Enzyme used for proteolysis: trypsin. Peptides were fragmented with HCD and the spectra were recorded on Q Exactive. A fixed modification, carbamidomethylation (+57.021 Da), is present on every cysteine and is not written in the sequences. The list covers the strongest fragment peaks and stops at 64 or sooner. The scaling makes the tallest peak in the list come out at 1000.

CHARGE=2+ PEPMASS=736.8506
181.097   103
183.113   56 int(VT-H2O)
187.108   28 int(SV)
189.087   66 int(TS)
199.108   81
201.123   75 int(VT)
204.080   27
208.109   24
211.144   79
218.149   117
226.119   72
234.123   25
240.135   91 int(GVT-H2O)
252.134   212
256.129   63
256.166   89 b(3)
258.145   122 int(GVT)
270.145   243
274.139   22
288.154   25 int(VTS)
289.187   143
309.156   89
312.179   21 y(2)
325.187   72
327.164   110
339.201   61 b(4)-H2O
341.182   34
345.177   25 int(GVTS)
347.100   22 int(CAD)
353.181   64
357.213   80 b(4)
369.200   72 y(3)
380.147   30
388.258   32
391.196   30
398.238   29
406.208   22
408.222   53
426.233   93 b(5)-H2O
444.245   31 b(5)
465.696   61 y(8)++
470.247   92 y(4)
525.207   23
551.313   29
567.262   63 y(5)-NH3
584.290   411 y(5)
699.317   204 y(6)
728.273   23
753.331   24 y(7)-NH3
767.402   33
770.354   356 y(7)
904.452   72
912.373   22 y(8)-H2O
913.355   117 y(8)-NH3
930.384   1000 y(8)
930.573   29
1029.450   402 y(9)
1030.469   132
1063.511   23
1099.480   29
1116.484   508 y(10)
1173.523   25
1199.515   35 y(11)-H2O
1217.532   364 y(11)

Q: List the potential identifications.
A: VGVTSVCADNTGHR
Reliability: 99%
Runners-up: none found
Probably mixed in: APTATANGDCANSAHSEYVAAK, 3+, precursor 736.00. Ions: y(2) 218.149, b(3) 270.145, y(3) 289.187, b(4) 341.182, y(4) 388.258, y(8) 904.452